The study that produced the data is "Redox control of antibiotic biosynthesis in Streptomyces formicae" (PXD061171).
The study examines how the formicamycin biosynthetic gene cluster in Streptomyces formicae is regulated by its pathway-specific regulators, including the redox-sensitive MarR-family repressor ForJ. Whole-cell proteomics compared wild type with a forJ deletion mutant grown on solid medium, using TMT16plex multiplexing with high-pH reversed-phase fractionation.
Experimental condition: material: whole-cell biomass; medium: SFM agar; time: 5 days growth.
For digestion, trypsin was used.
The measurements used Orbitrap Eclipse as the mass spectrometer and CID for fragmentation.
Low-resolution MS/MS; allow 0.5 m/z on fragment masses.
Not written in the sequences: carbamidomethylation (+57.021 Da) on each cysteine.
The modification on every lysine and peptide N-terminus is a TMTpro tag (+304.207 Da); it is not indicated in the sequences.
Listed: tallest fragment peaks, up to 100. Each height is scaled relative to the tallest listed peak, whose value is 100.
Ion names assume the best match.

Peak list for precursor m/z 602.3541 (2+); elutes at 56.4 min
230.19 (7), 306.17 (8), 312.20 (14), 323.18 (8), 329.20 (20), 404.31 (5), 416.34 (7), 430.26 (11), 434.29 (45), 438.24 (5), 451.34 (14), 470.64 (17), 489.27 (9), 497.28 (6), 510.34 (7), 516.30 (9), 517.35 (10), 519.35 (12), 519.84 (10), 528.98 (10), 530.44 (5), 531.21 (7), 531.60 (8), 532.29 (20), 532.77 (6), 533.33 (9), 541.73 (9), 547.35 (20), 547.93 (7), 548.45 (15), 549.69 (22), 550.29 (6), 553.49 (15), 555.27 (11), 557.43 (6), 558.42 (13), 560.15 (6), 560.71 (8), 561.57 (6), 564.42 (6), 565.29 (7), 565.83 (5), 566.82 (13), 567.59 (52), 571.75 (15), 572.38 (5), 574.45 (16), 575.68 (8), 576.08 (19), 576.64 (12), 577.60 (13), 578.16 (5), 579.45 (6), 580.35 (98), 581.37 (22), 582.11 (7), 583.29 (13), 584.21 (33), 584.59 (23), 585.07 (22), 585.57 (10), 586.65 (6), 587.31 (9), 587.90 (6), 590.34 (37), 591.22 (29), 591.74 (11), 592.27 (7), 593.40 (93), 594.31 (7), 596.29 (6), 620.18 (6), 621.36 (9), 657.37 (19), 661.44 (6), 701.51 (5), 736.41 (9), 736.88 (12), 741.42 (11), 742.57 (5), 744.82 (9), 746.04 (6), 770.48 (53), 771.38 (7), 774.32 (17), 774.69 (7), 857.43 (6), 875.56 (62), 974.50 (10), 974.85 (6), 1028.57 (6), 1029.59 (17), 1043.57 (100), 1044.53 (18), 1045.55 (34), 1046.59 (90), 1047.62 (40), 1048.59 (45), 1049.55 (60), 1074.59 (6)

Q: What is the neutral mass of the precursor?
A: Take the m/z, subtract 1.00728, multiply what remains by 2, and you get 1202.694 Da.

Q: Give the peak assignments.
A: 329.20 y(3)+ | 430.26 y(4)+ | 657.37 y(7)+ | 770.48 y(8)+ | 434.29 b(1)+ | 547.35 b(2)+ | 661.44 b(4)+ | 875.56 b(6)+ | 1029.59 b(8)+ | 312.20 y(3)-NH3+ | 583.29 y(6)-NH3+ | 857.43 b(6)-H2O+ | 519.35 a(2)+ | 593.40 precursor-H2O++ | 771.38 y(8)+ isotope

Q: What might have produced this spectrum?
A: ELGGITPGR (99%)

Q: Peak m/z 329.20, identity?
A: m/z 329.20 is assigned as y(3)+, that is, the last 3 residues (PGR), charge 1+.

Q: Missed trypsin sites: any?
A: No.